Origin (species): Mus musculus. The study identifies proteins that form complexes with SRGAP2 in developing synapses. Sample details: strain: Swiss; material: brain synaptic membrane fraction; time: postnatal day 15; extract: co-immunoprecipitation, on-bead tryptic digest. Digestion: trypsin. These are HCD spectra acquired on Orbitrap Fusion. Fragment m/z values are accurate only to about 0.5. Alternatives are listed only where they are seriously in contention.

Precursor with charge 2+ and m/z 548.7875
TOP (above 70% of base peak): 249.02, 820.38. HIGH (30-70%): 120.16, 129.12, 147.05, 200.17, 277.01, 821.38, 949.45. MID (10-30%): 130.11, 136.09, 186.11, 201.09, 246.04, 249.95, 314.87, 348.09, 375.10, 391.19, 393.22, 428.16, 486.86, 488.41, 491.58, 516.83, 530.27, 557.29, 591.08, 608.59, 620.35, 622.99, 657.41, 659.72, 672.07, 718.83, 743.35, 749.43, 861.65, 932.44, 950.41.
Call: FEAENLFVK
Confidence: 0.99
Also possible: none
Modified residues: none
Molecular formula: C52H77N11O15
Bonds covered: 8 of 8
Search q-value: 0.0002
Species: Mus musculus
Observed mass: 1095.560 Da
Residues whose order the peaks leave open: none
Fragment ions:
129.12  y1-H2O
147.05  y1
246.04  y2
249.02  a2
277.01  b2
348.09  b3
375.10  y3-H2O or y6^2
393.22  y3
591.08  b5
620.35  y5
749.43  y6
820.38  y7
821.38  y7 13C
932.44  b8-H2O or y8-NH3
949.45  y8